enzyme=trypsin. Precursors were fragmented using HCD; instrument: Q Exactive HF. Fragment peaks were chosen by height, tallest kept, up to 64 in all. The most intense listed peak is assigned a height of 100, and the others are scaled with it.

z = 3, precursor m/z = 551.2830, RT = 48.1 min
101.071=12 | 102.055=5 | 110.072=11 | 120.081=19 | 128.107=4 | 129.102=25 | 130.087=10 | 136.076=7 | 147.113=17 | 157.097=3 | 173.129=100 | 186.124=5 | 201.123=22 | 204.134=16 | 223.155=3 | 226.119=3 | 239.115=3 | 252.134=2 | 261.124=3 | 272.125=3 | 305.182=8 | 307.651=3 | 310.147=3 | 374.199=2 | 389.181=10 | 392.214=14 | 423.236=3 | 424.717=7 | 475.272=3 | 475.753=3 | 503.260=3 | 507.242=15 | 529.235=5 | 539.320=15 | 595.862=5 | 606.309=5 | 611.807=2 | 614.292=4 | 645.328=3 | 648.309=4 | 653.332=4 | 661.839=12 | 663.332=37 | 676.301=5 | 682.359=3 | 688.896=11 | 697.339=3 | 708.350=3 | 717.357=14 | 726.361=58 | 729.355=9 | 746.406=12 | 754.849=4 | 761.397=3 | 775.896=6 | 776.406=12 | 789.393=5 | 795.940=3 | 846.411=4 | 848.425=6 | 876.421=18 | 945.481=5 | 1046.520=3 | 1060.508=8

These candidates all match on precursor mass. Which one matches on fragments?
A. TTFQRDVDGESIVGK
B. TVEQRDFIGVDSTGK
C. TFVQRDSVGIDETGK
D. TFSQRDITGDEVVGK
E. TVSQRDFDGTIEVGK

Best fit: B
b and y ions that find a matching peak: 5 for A, 14 for B, 5 for C, 5 for D and 5 for E.

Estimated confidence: secure
Annotation:
173.129 a2+
726.361 y13++
663.332 y7+
129.102 y1-H2O+
201.123 b2+
120.081 Imm-F
876.421 b7+
147.113 y1+
204.134 y2+
507.242 y5+
717.357 y13-H2O++
392.214 y4+
661.839 y12++
101.071 Imm-Q
130.087 y1-NH3+
729.355 b6+
305.182 y3+
775.896 y14++
848.425 a7+
529.235 int EQRD
606.309 y6+
186.124 y2-H2O+
102.055 Imm-E
653.332 y12-NH3++
1046.520 b9+
157.097 int GV
272.125 int GVD
374.199 y4-H2O+